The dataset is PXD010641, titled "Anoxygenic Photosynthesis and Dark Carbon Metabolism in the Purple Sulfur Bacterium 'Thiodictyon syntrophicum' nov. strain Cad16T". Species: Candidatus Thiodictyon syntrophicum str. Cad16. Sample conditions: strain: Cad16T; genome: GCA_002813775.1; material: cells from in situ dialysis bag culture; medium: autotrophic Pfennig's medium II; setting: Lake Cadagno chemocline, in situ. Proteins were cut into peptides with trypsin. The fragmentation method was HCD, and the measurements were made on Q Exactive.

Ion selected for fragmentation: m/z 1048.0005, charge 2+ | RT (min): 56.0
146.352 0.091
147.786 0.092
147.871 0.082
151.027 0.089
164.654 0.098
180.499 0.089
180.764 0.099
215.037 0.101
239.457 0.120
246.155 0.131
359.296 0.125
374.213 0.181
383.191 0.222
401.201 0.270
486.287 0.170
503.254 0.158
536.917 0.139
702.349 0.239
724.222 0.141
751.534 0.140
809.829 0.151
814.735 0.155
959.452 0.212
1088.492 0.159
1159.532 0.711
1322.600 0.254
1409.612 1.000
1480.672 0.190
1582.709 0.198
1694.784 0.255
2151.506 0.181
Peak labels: 246.16 = y2; 374.21 = y4; 383.19 = b4-18; 401.20 = b4; 503.25 = y5; 702.35 = y7; 959.45 = y9; 1088.49 = y10; 1159.53 = y11; 1322.60 = y12; 1409.61 = y13; 1480.67 = y14; 1694.78 = y16
Leading candidate: IADTLTASYAEQEAQEGAAR
Confidence: confident
Molecular formula: C87H139N25O35
Monoisotopic mass: 2093.9865 Da
Backbone bonds with an ion: 11 of 19
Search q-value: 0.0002
Source protein: Protein translocase subunit SecA (secA, A0A2K8U3E1)
Protein positions: 767-786
Taxon: Candidatus Thiodictyon
Precursor neutral mass: 2093.986 Da